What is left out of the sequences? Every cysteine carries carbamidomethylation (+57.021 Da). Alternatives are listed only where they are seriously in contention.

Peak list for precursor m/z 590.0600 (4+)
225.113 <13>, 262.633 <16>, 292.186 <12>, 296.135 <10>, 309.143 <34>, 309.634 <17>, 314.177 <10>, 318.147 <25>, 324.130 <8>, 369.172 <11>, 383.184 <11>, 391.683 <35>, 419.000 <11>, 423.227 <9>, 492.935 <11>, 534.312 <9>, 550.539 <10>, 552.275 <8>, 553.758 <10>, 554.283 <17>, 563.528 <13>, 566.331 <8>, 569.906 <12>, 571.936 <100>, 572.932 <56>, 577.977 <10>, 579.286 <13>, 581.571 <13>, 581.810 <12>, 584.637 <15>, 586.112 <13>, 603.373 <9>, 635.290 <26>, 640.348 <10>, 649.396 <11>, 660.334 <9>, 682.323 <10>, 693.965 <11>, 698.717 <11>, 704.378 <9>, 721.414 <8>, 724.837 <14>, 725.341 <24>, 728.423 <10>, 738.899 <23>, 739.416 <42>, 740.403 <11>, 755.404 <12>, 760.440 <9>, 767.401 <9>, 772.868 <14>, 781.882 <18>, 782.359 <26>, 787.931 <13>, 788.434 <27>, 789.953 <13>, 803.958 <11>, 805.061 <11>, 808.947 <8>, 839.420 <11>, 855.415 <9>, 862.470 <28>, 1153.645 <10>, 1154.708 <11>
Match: TGHGGPQFVADHPFLFLIMHK[Label:13C(6)15N(2)], 90%
Mods: a heavy SILAC label on K21 | Elemental formula: C105[13C]6H161N27[15N]2O26S | Calculated monoisotopic mass: 2356.2030 Da | Share of listed intensity explained: 33% | Bond coverage: 9 of 20 | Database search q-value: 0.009 | Protein match: Plasminogen activator inhibitor 2 (SERPINB2, P05120) | Residues: 381-401 | Residues the ladder does not order: T1-G2, G4-Q7, A10-F14, L15-F16, H20-K21
Matched peaks: 292.186 -> y2, 423.227 -> y3, 649.396 -> y5, 738.899 -> y12^2, 492.935 -> y12^3, 788.434 -> y13^2, 550.539 -> y19^4, 296.135 -> b3, 635.290 -> b7, 318.147 -> b7^2, 782.359 -> b8, 391.683 -> b8^2, 724.837 -> b14^2, 309.143 -> b7-18^2, 309.634 -> b7-17^2, 772.868 -> b15-17^2, 324.130 -> int ADH, 725.341 -> b14^2 iso1

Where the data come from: Sample: Homo sapiens. The study develops proteome birthdating, which barcodes proteins by their time of synthesis with NeuCode isotopic lysine labels, to measure turnover and the age distribution of ubiquitinated proteins in human cells. These two runs are vehicle (DMSO) treated replicates. Sample details: treatment: vehicle (DMSO). Digestion: trypsin. Setup: Orbitrap Fusion Lumos, HCD.